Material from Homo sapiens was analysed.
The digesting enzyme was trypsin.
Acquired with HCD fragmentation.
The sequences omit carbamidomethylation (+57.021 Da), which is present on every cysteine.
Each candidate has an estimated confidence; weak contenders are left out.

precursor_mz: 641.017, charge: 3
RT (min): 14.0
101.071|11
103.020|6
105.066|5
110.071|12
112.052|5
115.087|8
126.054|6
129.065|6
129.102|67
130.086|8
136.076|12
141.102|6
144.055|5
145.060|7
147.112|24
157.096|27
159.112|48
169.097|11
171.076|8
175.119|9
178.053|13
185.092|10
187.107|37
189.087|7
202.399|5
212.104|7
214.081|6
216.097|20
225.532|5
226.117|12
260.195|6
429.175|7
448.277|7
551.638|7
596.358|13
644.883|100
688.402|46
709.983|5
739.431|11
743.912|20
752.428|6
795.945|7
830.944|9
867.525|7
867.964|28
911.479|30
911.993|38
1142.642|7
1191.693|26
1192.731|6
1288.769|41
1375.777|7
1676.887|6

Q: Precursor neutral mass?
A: It comes to 1920.029 Da, via (m/z − 1.00728) × 3.

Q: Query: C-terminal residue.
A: K (lysine).

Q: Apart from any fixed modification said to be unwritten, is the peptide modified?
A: No, none.

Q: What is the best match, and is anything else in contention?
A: VSGSSQSPPNLKYKSTLK
Confidence in the match: 99%

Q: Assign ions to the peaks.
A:
mz,ion
101.071,Q immonium
129.102,y1-H2O
130.086,y1-NH3
136.076,Y immonium
145.060,int. SG
147.112,y1
157.096,int. SP-CO
159.112,a2
169.097,b2-H2O
171.076,int. ST-H2O
185.092,int. SP
187.107,b2
189.087,int. ST
212.104,int. PN
216.097,int. SQ
226.117,b3-H2O
260.195,y2
448.277,y4
596.358,y10²⁺
644.883,y11²⁺
688.402,y12²⁺
739.431,y6
743.912,y13-NH3²⁺
752.428,y13²⁺
795.945,y14²⁺
830.944,y15-NH3²⁺
867.525,y7
867.964,y16²⁺
911.479,y17²⁺
1191.693,y10
1288.769,y11
1375.777,y12

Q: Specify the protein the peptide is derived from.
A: A-kinase anchor protein 3 (AKAP3, O75969), residues 202 to 219.

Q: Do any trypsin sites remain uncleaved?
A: 2, on the C-terminal side of K12 and K14.